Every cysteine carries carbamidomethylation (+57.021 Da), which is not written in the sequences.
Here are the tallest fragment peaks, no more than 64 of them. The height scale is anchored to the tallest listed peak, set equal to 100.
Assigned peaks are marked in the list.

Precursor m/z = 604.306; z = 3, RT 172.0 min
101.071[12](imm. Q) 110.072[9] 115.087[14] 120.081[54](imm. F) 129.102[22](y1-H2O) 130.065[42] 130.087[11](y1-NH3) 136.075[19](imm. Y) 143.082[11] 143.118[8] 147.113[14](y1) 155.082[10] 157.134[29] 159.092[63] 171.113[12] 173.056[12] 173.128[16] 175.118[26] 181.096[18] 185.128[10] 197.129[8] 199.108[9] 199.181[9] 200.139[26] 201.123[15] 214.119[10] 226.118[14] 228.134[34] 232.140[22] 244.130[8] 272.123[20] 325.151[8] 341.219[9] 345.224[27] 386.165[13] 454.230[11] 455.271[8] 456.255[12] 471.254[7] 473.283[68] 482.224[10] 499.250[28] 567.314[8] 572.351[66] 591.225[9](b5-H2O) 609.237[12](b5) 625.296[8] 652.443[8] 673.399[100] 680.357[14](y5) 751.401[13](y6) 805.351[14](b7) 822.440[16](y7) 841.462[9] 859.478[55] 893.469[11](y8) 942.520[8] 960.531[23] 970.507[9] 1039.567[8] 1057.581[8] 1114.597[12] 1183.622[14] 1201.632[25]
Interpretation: CEAFTPVLAAAYEQLK
Probability correct: 90%
Modifications: only the fixed ones | Molecular formula: C82H127N19O25S | Theoretical neutral mass: 1809.8971 Da | Explained intensity: 18% | Bonds covered: 7 of 15 | Order not fixed by the main ion series: C1-T5, P6-V7, Y12-L15

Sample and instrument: For digestion, trypsin was used. What were the spectra measured on? Q Exactive.